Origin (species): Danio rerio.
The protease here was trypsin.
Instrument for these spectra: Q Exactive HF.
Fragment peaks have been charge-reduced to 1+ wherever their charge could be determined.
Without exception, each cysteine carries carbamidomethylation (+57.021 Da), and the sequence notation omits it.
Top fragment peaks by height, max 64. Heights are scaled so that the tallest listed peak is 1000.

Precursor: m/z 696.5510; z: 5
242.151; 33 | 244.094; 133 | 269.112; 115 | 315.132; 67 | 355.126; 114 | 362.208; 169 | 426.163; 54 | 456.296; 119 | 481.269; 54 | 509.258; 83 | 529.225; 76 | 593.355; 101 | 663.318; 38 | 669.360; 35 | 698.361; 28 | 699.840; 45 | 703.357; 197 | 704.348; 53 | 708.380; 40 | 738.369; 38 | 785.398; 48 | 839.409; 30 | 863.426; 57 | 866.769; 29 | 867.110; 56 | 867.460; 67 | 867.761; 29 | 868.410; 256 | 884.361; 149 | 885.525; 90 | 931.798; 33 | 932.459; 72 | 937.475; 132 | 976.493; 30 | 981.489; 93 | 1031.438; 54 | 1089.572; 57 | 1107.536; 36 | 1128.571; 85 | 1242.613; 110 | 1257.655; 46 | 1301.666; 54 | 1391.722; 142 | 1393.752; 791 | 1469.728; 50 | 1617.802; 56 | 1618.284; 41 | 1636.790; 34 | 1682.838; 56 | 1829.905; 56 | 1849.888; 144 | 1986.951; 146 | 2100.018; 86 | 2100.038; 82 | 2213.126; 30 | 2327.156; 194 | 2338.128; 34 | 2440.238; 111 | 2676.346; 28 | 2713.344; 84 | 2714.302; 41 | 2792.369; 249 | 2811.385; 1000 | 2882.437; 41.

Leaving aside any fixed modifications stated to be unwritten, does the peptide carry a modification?
None to report.

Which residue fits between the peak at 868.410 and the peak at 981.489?
The spacing comes out at 113.079. That corresponds to leucine or isoleucine (L/I), residue mass 113.084.

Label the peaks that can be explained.
- y(4), 456.296
- y(5), 593.355
- y(6), 708.380
- y(7), 868.410
- y(8), 981.489
- y(9), 1128.571
- y(10), 1242.613
- y(16), 1849.888
- y(17), 1986.951
- y(18), 2100.018
- y(19), 2213.126
- y(19) 3+, 738.369
- y(20), 2327.156
- y(21), 2440.238
- y(23) 3+, 866.769
- y(24), 2713.344
- y(25) 3+, 937.475
- y(27) 2+, 1469.728
- b(7), 669.360
- b(19) 2+, 976.493
- y(25)-H2O, 2792.369
- y(30)-H2O 2+, 1617.802
- y(30)-NH3 2+, 1618.284
- b(9)-H2O, 863.426
- int. DAG, 244.094
- int. QDA, 315.132
- y(23) 3+ M+1, 867.110

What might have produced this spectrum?
LLQDAGAPDGTLNIIHGQHDAVNFICDHPAIR - very high, 99%

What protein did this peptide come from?
Methylmalonate-semialdehyde/malonate-semialdehyde dehydrogenase [acylating], mitochondrial (aldh6a1, Q6DHT4), residues 214 to 245.